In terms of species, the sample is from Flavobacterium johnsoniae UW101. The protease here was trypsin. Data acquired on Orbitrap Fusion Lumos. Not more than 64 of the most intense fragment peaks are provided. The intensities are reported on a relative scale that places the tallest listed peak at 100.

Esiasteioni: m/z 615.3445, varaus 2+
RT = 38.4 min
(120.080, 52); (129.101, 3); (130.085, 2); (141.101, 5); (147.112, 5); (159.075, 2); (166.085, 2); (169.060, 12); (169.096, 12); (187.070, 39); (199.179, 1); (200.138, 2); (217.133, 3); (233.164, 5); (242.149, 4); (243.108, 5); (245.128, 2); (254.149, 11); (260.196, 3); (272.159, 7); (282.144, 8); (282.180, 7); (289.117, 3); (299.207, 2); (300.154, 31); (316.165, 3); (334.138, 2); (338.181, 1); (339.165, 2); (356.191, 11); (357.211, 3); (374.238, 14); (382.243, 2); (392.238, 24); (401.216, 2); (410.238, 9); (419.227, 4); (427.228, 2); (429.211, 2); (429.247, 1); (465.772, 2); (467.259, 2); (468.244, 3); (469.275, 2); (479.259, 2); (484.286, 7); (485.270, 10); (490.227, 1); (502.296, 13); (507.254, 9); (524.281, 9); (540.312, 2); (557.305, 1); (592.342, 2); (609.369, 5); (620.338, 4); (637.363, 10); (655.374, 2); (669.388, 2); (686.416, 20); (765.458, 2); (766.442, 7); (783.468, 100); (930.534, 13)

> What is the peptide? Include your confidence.
EGLFPAIQNLK
Confidence: confident, 99%

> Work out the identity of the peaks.
783.468 y7
120.080 imm(F)
187.070 b2
300.154 b3
392.238 y7^2+
686.416 y6
374.238 y3
930.534 y8
502.296 y4
169.060 b2-H2O
169.096 int PA
356.191 int IQN
637.363 int PAIQNL
485.270 y4-NH3
524.281 int PAIQN
410.238 int PAIQ
282.144 b3-H2O
282.180 int PAI
272.159 a3
484.286 y4-H2O
766.442 y7-NH3
141.101 int PA-CO
147.112 y1
243.108 int QN
242.149 int IQ
129.101 y1-H2O
357.211 y3-NH3
260.196 y2
316.165 int FPA
217.133 int FP-CO
465.772 y8^2+
245.128 int FP
427.228 int AIQN
429.211 b4-H2O
130.085 y1-NH3
469.275 int IQNL
669.388 y6-NH3
159.075 a2
429.247 int LFPA